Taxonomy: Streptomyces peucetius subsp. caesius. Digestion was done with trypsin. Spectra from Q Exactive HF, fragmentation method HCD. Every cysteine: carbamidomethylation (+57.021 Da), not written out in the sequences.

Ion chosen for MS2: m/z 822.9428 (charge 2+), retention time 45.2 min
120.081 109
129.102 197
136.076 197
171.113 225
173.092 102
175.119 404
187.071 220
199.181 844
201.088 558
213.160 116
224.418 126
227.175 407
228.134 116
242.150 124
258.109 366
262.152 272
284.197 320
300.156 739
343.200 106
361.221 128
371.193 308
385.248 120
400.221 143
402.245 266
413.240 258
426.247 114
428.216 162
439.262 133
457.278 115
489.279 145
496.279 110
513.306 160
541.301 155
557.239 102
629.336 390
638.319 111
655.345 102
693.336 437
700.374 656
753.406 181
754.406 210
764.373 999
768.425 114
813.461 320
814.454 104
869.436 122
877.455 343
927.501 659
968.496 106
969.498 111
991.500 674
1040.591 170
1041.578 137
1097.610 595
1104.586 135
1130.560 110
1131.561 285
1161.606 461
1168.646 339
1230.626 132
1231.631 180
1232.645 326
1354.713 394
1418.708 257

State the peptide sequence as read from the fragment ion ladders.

Precursor record: m/z 822.9428 | charge 2+ | neutral mass 1643.871 Da.

y fragments, read from the C-terminus, starting with one water and one proton (19.018):
y1 175.119: +156.101 = R
y2 262.152: +87.033 = S
y3 361.221: +99.069 = V
y4 489.279: +128.058 = Q
y6 693.336: +204.057 = maybe G + M(+15.99); order not shown
y7 764.373: +71.037 = A
y8 877.455: +113.082 = L/I
y9 991.500: +114.045 = N
y10 1104.586: +113.086 = L/I
y11 1161.606: +57.020 = G
y12 1232.645: +71.039 = A
y ion 1418.708: +186.063 = maybe W, or A + D, or E + G; order not shown
Gap between the last y ion and the whole peptide (MH+): 226.17 = a gap consistent with L/I + L/I

b series (read from the N-terminus; start 1.007, a proton):
b2 227.175: +226.168 = a gap consistent with L/I + L/I
b3 284.197: +57.022 = G
b4 413.240: +129.043 = E
b ion 541.301: +128.061 = maybe Q, or A + G; order not shown
b ion 768.425: +227.124 = maybe A + R, or L/I + N, or Q + V; order not shown

Putting the steps together: {226.168}GEAGLNLA{204.057}QVSR. This is not a full sequence. I and L are not distinguished.

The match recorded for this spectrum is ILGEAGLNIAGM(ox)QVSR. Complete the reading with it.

Gap 226.168 -> IL (226.168)
Gap 204.057 -> GM(ox) (204.057)
Total: 1643.866 Da calculated, 1643.871 Da from the precursor.

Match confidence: almost certain
Peak annotations: y_1 (175.119), a_2 (199.181), b_2 (227.175), AGL internal (242.150), GEA internal (258.109), y_2 (262.152), b_3 (284.197), y_3 (361.221), LGEA internal (371.193), a_4 (385.248), b_4 (413.240), y_4 (489.279), a_6 (513.306), b_6 (541.301), y_6-64 (629.336), y_6 (693.336), y_7-64 (700.374), y_7 (764.373), b_8 (768.425), y_8-64 (813.461), y_8 (877.455), y_9-64 (927.501), y_9 (991.500), y_10-64 (1040.591), y_11-64 (1097.610), y_10 (1104.586), y_11 (1161.606), y_12-64 (1168.646), y_12 (1232.645), y_14-64 (1354.713), y_14 (1418.708)
Further peaks fit a co-eluting peptide: AEVLVYVDHVDGAVR, 2+, precursor 821.44. Ions: b_2 (201.088), b_3 (300.156), y_4 (402.245), y_7 (753.406), y_10 (1130.560)